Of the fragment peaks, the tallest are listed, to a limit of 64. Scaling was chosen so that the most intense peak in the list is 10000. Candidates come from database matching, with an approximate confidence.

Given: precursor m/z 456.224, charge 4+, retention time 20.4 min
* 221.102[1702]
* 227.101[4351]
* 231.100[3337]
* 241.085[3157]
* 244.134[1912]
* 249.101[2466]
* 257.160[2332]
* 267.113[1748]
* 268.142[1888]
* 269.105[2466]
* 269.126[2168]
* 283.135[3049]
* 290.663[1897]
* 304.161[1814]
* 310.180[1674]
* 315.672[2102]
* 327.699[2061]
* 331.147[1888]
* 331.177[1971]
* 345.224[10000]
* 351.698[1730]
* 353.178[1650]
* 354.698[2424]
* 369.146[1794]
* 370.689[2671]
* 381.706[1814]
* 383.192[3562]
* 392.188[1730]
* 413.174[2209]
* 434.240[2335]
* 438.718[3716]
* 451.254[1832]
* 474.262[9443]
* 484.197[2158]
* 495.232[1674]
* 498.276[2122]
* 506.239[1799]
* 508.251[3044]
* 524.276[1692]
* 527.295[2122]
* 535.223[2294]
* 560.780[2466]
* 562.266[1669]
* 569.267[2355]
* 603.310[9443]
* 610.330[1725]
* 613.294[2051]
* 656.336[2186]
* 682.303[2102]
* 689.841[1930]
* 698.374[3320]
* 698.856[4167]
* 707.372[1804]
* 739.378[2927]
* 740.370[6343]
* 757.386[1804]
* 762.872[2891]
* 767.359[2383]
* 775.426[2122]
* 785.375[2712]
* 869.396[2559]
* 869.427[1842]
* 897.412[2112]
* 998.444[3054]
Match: APEEGALREEHEEAVR
How sure: 0.99
Modifications: none | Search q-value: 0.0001 | Order not shown by the fragments: A1-E3, E4-G5, A6-R8, A14-R16
Matched peaks: {"257.16": "y2-NH3", "345.22": "y3", "370.69": "y6++", "474.26": "y4", "484.20": "b5", "569.27": "y9-NH3++", "603.31": "y5", "689.84": "y12-NH3++", "740.37": "y6", "762.87": "y13++", "869.40": "y7", "998.44": "y8"}

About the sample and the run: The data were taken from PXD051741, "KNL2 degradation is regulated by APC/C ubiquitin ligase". Source organism: Arabidopsis thaliana. The sample: extract: IgG bead affinity purification, in-gel tryptic digest. Digested with trypsin. MS instrument: maXis.